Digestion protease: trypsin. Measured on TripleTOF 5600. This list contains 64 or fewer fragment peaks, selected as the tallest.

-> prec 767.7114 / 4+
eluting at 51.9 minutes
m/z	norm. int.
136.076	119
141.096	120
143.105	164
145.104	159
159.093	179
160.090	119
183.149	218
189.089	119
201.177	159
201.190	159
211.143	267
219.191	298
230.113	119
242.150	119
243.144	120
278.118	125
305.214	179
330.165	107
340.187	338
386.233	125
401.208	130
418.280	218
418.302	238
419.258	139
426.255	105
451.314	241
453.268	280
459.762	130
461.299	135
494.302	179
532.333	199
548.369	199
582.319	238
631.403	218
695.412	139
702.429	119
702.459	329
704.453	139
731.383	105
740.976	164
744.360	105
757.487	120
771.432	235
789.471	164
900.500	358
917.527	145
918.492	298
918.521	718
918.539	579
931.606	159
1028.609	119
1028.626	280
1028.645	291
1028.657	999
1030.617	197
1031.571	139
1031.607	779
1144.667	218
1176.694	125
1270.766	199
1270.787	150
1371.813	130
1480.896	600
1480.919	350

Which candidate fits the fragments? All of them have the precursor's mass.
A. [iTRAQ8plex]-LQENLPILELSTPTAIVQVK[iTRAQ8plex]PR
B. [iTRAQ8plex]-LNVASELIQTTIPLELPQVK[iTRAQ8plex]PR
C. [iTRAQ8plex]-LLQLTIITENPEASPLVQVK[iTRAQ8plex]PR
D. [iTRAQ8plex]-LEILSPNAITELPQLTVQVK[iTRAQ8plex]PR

Answer: B
How many b and y ions match? 3 for A, 14 for B, 2 for C and 2 for D.

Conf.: near certain, 99%
Labelled peaks:
- 305.21: whole tag
- 330.17: int(SEL)
- 340.19: int(PLE)
- 418.30: b1+
- 494.30: y10+++
- 532.33: b2+
- 631.40: b3+
- 702.46: b4+
- 740.98: y10++
- 757.49: int(PQVK[iTRAQ8plex])
- 789.47: b5+
- 900.50: b6-H2O+
- 918.52: b6+
- 931.61: y5+
- 1028.66: y6+
- 1031.61: b7+
- 1144.67: b8+
- 1270.79: y8+
- 1480.92: y10+